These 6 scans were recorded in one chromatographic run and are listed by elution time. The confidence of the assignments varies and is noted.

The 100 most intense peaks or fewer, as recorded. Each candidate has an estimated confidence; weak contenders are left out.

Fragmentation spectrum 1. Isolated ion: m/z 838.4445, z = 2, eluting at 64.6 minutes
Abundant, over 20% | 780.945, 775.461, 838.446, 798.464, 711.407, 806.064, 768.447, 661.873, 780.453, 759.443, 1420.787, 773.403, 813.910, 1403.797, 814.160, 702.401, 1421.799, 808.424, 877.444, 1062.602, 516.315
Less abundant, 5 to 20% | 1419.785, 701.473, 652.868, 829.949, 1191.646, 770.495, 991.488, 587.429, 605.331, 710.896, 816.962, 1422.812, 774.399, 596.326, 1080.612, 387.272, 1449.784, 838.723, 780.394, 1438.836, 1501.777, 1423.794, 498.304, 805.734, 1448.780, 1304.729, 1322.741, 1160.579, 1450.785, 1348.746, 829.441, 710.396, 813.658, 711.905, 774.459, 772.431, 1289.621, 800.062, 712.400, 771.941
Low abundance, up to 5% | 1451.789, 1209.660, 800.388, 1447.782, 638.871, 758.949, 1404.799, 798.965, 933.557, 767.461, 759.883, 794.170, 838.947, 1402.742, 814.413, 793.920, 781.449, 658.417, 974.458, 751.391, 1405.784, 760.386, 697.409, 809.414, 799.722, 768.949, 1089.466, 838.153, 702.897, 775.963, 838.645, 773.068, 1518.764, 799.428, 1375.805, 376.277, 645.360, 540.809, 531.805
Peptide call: (tmt)-K(tmt)NS(ph)YEELVR
Confidence: firm, 99%
Precursor mass error: -0.2 ppm
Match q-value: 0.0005
Peak identities:
387.272  y3
516.315  y4
645.360  y5
808.424  y6
1089.466  y8
587.429  b1
701.473  b2
1160.579  b5
1289.621  b6
1501.777  b8
751.391  b8²⁺
498.304  y4-H2O
877.444  y7-H3PO4
991.488  y8-H3PO4
770.495  b3-H3PO4
933.557  b4-H3PO4
1062.602  b5-H3PO4
531.805  b5-H3PO4²⁺
1191.646  b6-H3PO4
596.326  b6-H3PO4²⁺
1304.729  b7-H3PO4
652.868  b7-H3PO4²⁺
1403.797  b8-H3PO4
702.401  b8-H3PO4²⁺
829.441  p-H2O²⁺
838.446  p²⁺
702.897  b8-H3PO4²⁺ 13C
838.947  p²⁺ 13C
1404.799  b8-H3PO4 13C

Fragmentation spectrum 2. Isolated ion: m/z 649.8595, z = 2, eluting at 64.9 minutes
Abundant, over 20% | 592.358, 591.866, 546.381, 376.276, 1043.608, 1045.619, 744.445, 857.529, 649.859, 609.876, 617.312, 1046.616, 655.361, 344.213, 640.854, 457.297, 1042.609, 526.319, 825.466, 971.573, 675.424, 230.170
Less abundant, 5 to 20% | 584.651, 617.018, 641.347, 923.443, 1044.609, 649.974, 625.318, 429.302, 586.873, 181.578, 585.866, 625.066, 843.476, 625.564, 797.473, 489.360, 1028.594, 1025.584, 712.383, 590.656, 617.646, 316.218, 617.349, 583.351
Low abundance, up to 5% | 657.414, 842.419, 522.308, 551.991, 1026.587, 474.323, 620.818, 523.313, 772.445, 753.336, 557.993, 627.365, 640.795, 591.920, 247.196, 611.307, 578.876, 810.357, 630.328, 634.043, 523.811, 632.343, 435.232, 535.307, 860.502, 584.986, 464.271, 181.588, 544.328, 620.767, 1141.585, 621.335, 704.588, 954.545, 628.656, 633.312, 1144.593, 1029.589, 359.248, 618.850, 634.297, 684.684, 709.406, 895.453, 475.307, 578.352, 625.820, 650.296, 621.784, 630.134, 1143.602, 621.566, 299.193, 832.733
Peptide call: (tmt)-NLS(ph)EGIK(tmt)
Confidence: firm, 99%
Precursor mass error: -0.3 ppm
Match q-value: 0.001
Peak identities:
376.276  y1
489.360  y2
546.381  y3
675.424  y4
842.419  y5
344.213  b1
457.297  b2
753.336  b4
810.357  b5
923.443  b6
359.248  y1-NH3
657.414  y4-H2O
744.445  y5-H3PO4
857.529  y6-H3PO4
526.319  b3-H3PO4
655.361  b4-H3PO4
712.383  b5-H3PO4
825.466  b6-H3PO4
316.218  a1
429.302  a2
895.453  a6
640.854  p-H2O²⁺
641.347  p-NH3²⁺
649.859  p²⁺
230.170  cleaved tag

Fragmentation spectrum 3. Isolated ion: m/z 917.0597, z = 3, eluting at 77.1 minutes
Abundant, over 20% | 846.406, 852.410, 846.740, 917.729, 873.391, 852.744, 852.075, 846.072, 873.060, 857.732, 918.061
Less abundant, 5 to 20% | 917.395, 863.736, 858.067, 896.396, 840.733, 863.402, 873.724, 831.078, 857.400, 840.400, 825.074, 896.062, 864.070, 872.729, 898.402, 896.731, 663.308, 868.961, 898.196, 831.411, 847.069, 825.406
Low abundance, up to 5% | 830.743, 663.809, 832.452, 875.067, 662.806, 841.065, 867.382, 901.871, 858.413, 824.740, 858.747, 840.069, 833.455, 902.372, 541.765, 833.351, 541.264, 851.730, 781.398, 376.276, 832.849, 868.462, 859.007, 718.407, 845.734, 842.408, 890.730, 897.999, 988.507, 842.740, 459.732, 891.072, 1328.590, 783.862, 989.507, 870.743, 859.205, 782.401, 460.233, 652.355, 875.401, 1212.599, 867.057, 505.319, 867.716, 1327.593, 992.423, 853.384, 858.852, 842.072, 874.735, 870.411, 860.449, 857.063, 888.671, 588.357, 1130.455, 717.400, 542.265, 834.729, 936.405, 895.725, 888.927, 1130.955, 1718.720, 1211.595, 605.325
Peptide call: (tmt)-NFNLNSS(ph)T(ph)GTNEYHEM(ox)EK(tmt)
Confidence: speculative, 30%
Other candidates: (tmt)-NFNLNSS(ph)TGT(ph)NEYHEM(ox)EK(tmt) (speculative, 30%); (tmt)-NFNLNS(ph)ST(ph)GTNEYHEM(ox)EK(tmt) (speculative, 10%); (tmt)-NFNLNS(ph)STGT(ph)NEYHEM(ox)EK(tmt) (speculative, 10%); something else (speculative, 20%)
Peak identities for the leading candidate:
376.276  y1
505.319  y2
652.355  y3
781.398  y4
459.732  y5²⁺
541.264  y6²⁺
662.806  y8²⁺
605.325  b3
718.407  b4
832.452  b5
588.357  y3-CH4SO
717.400  y4-CH4SO
988.507  b7-H3PO4
1327.593  b10-H3PO4
895.725  p-CH4SO³⁺
460.233  y5²⁺ 13C
541.765  y6²⁺ 13C
542.265  y6²⁺ 13C2
663.308  y8²⁺ 13C
663.809  y8²⁺ 13C2
782.401  y4 13C
833.455  b5 13C
989.507  b7-H3PO4 13C
1328.590  b10-H3PO4 13C

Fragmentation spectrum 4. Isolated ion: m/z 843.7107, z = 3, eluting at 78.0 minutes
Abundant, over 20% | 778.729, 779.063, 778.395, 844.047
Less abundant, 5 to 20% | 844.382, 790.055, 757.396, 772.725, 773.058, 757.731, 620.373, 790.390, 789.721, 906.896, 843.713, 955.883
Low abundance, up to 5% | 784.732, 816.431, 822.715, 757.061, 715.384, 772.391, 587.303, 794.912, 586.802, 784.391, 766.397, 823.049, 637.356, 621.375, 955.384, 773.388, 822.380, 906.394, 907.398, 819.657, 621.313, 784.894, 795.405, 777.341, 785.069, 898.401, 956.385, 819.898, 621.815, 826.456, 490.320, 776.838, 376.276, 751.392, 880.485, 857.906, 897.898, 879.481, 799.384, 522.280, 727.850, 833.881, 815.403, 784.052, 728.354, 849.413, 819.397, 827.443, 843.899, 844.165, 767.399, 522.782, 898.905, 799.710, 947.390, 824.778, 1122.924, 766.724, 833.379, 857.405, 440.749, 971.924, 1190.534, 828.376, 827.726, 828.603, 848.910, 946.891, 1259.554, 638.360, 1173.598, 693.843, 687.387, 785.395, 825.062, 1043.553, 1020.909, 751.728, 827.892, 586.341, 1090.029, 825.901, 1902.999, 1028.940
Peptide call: (tmt)-RAYPYYES(ph)SGS(ph)LEM(ox)NK(tmt)
Confidence: tentative, 55%
Other candidates: (tmt)-RAYPYYES(ph)S(ph)GSLEM(ox)NK(tmt) (speculative, 35%)
Peak identities for the leading candidate:
376.276  y1
490.320  y2
637.356  y3
766.397  y4
879.481  y5
1190.534  y8
955.384  y13²⁺
620.373  b3
880.485  b5
440.749  b5²⁺
1043.553  b6
522.280  b6²⁺
586.802  b7²⁺
946.891  b13²⁺
1259.554  y9-H3PO4
906.394  y13-H3PO4²⁺
621.313  b8-H3PO4²⁺
776.838  b11-H3PO4²⁺
833.379  b12-H3PO4²⁺
897.898  b13-H3PO4²⁺
822.380  p-CH4SO³⁺
843.713  p³⁺
522.782  b6²⁺ 13C
587.303  b7²⁺ 13C
621.375  b3 13C
621.815  b8-H3PO4²⁺ 13C
638.360  y3 13C
767.399  y4 13C
777.341  b11-H3PO4²⁺ 13C
822.715  p-CH4SO³⁺ 13C
823.049  p-CH4SO³⁺ 13C2
833.881  b12-H3PO4²⁺ 13C
898.401  b13-H3PO4²⁺ 13C
898.905  b13-H3PO4²⁺ 13C2
906.896  y13-H3PO4²⁺ 13C
907.398  y13-H3PO4²⁺ 13C2
947.390  b13²⁺ 13C
955.883  y13²⁺ 13C
956.385  y13²⁺ 13C2

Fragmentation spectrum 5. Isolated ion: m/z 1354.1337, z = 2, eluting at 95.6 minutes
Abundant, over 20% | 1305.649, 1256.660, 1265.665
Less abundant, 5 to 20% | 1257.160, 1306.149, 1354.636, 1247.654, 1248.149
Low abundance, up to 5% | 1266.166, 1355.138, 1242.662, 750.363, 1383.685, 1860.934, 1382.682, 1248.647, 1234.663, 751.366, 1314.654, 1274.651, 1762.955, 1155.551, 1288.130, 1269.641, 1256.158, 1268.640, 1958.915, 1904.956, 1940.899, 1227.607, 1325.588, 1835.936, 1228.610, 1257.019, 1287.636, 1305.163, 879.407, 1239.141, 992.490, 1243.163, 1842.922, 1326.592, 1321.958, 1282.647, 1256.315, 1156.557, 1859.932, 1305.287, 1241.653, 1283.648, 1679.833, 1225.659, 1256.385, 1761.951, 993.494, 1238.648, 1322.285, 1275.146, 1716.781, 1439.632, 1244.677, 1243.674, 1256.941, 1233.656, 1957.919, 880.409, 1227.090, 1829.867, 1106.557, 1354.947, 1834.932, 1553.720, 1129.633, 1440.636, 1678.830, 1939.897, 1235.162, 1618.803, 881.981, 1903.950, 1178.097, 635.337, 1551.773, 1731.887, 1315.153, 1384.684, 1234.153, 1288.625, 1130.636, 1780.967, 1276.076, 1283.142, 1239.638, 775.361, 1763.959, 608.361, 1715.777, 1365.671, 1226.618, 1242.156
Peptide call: (tmt)-AYGNDELYLNPAQRS(ph)YS(ph)K(tmt)
Confidence: tentative, 50%
Other candidates: something else (tentative, 50%)
Peak identities:
1325.588  y8
1439.632  y9
1715.777  y11
1957.919  y13
635.337  b4
750.363  b5
879.407  b6
992.490  b7
1155.551  b8
1268.640  b9
1382.682  b10
1678.830  b13
1834.932  b14
608.361  y3-H3PO4
775.361  y4-H3PO4
1227.607  y8-H3PO4
1859.932  y13-H3PO4
1939.897  y13-H2O
1940.899  y13-NH3
1365.671  b10-NH3
1903.950  b15-H3PO4
1305.163  p-H3PO4²⁺
751.366  b5 13C
880.409  b6 13C
993.494  b7 13C
1156.557  b8 13C
1228.610  y8-H3PO4 13C
1269.641  b9 13C
1326.592  y8 13C
1383.685  b10 13C
1384.684  b10 13C2
1440.636  y9 13C
1679.833  b13 13C
1716.781  y11 13C

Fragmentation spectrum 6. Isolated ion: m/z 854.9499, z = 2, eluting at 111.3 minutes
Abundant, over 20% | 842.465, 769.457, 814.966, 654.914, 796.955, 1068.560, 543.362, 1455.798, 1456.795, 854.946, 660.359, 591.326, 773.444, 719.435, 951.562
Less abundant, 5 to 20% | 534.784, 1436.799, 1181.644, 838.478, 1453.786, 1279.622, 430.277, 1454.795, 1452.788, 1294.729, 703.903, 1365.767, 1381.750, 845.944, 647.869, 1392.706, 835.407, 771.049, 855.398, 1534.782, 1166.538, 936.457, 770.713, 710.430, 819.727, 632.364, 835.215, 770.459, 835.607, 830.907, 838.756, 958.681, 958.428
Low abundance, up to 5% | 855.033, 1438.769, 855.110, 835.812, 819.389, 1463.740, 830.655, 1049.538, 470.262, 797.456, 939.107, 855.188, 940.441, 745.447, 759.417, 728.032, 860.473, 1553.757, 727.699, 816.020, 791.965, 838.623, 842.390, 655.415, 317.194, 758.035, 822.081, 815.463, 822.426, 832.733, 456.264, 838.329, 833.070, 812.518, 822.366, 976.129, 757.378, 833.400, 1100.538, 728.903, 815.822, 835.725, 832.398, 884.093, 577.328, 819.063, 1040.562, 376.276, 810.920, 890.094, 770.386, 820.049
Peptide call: (ac)-MEK(tmt)IS(ph)PEILAAR
Confidence: firm, 99%
Precursor mass error: +1.1 ppm
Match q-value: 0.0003
Peak identities:
317.194  y3
430.277  y4
543.362  y5
769.457  y7
936.457  y8
1049.538  y9
703.903  y10²⁺
660.359  b3
773.444  b4
940.441  b5
1166.538  b7
1279.622  b8
1392.706  b9
1463.740  b10
1534.782  b11
838.478  y8-H3PO4
951.562  y9-H3PO4
654.914  y10-H3PO4²⁺
719.435  y11-H3PO4²⁺
759.417  y11-H2O²⁺
842.465  b5-H3PO4
470.262  b6-H3PO4²⁺
1068.560  b7-H3PO4
534.784  b7-H3PO4²⁺
1181.644  b8-H3PO4
591.326  b8-H3PO4²⁺
1294.729  b9-H3PO4
647.869  b9-H3PO4²⁺
1365.767  b10-H3PO4
1436.799  b11-H3PO4
632.364  a3
745.447  a4
845.944  p-H2O²⁺
854.946  p²⁺
655.415  y10-H3PO4²⁺ 13C
770.459  y7 13C

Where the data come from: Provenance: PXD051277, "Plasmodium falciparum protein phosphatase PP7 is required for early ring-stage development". Origin (species): Plasmodium falciparum 3D7. Experimental condition: strain: 3D7 DiCre PP7-HA:loxP; material: schizonts (saponin-lysed parasite pellet); medium: RPMI 1640 with Albumax II in human erythrocytes; extract: SMOAC phosphopeptide enrichment, basic reversed-phase fractionation; tmt channels: vehicle (DMSO) vs rapamycin-induced PP7 disruption, 5 each; fraction: fraction 4. The digest was prepared with trypsin. Instrument and fragmentation method: Orbitrap Eclipse, CID.